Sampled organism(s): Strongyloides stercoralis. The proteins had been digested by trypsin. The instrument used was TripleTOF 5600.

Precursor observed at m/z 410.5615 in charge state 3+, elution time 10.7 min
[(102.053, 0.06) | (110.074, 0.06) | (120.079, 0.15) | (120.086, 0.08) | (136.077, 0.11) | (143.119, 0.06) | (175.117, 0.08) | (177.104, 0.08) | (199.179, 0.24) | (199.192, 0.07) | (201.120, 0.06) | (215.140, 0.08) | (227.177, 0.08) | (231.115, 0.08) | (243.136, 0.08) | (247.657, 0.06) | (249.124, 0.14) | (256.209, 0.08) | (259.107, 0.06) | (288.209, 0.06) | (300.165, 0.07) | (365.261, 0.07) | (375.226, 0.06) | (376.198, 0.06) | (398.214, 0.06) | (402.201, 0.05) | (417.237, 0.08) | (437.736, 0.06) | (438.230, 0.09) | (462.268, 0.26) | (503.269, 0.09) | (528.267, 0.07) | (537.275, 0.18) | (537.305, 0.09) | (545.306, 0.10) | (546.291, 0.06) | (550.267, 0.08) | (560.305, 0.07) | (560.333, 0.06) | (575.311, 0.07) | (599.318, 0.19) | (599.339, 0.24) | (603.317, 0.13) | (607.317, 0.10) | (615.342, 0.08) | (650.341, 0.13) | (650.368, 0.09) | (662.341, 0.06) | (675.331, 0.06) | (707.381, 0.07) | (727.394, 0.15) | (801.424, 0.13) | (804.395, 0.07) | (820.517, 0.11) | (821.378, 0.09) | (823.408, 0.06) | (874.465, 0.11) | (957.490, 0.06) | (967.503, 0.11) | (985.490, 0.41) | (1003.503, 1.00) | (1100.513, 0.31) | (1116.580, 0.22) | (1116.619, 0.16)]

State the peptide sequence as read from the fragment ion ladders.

The 3+ precursor ion, m/z 410.5615, has neutral mass 1228.663 Da.

y series, C-terminal residue first, counted from water plus a proton (19.018):
y1 175.117: +156.099 = R
y? 462.268: +287.151 = a mass that would fit M + R
y? 599.318: +137.050 = H
y? 727.394: +128.076 = Q
y? 874.465: +147.071 = F
y? 1003.503: +129.038 = E
y? 1116.580: +113.077 = L/I
From: last y ion; to: whole peptide (MH+); difference: 113.09 = L/I

Together the steps give LLEFQH<287.151>R, with each open stretch written as its mass. Each L may be isoleucine.

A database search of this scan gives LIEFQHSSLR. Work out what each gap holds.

SSL weighs 287.148, for the gap of 287.151.
The whole peptide comes to 1228.656 Da, against 1228.663 measured.

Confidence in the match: very high, 99%
Interpreted peaks:
175.117,y1 +R
462.268,y4 +SSL
599.318,y5 +H
300.165,y5(2+)
727.394,y6 +Q
874.465,y7 +F
437.736,y7(2+)
1003.503,y8 +E
1116.580,y9 +I
227.177,b2 +LI
985.490,y8-18
376.198,b6-17(2+)
199.179,a2
615.342,p(2+)
215.140,IE-28 internal
243.136,IE internal
110.074,H immonium
120.079,F immonium